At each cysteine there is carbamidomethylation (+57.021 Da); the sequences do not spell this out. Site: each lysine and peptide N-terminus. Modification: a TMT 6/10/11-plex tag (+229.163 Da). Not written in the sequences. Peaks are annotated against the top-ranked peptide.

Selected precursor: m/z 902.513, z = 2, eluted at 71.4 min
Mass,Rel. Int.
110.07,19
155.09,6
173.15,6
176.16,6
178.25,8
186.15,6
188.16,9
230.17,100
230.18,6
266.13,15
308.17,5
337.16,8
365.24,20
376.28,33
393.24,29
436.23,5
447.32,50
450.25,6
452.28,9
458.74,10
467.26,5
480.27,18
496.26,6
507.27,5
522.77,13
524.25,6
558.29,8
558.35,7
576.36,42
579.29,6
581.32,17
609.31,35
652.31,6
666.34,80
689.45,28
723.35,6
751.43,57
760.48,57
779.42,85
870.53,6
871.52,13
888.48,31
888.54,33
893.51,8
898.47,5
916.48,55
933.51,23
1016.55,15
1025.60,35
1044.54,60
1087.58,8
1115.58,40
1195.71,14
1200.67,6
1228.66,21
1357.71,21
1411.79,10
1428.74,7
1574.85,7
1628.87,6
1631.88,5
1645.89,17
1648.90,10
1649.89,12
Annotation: {"y(1)+ +K": 376.28, "y(2)+ +A": 447.32, "y(3)+ +E": 576.36, "y(4)+ +I": 689.45, "y(5)+ +A": 760.48, "y(6)+ +Q": 888.54, "y(7)+ +H": 1025.60, "y(9)+ +GL": 1195.71, "y(11)+ +SE": 1411.79, "b(1)+ +Y": 393.24, "b(2)+ +S": 480.27, "b(3)+ +E": 609.31, "b(4)+ +G": 666.34, "b(5)+ +L": 779.42, "b(6)+ +H": 916.48, "b(6)++": 458.74, "b(7)+ +Q": 1044.54, "b(7)++": 522.77, "b(8)+ +A": 1115.58, "b(8)++": 558.29, "b(9)+ +I": 1228.66, "b(10)+ +E": 1357.71, "b(11)+ +A": 1428.74, "y(3)-H2O+": 558.35, "y(6)-H2O+": 870.53, "y(6)-NH3+": 871.52, "b(6)-H2O+": 898.47, "a(1)+": 365.24, "a(2)+": 452.28, "a(3)+": 581.32, "a(5)+": 751.43, "a(6)+": 888.48, "a(7)+": 1016.55, "a(8)+": 1087.58, "a(9)+": 1200.67, "parent-H2O++": 893.51, "int HQ": 266.13, "int GLH": 308.17, "int HQA": 337.16, "int GLHQ": 436.23, "int LHQA": 450.25, "Imm-H": 110.07, "whole tag": 230.17}
Call: YSEGLHQAIEAK
Reliability: secure, 99%
Modifications: only the fixed ones
Formula: C75[13C]8H132N18[15N]2O24
Calculated mass: 1802.9932 Da
Share of listed intensity explained: 87%
Cleavages seen: 11 of 11
Protein: Protein translocase subunit SecA (secA, Q24MT3)
Residues: 328-339

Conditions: Sample organism: Desulfitobacterium hafniense DCB-2. Conditions of this sample: strain: DCB-2; material: cells; extract: OFF-Gel peptide fraction; fraction: 05. Digestion was done with trypsin. Recorded with HCD fragmentation (instrument: Orbitrap Fusion Lumos).